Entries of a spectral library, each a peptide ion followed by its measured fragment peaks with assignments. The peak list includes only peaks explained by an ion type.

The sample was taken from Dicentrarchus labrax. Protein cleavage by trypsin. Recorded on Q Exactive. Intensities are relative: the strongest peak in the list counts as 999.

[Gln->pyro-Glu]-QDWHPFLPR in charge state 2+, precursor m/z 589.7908
84.045 59 a1
86.097 358 imm. L/I
88.040 13 imm. D
101.071 51 imm. Q
110.072 736 imm. H
112.087 22 imm. R-NH3
120.081 190 imm. F
158.092 14 y1-NH3
159.092 108 imm. W
175.119 82 y1
217.134 15 PF-CO internal
235.119 19 HP internal
245.128 36 PF internal
255.145 94 y2-NH3
272.172 99 y2
296.150 48 WH-CO internal
315.192 33 y5 2+
324.145 52 WH internal
358.213 23 PFL internal
368.230 12 y3-NH3
383.723 47 y6 2+
385.149 15 a3
385.257 46 y3
522.210 314 a4
532.324 75 y4
550.205 130 b4
629.376 999 y5
766.432 22 y6
794.324 19 b6
907.408 11 b7
Probability correct: 0.99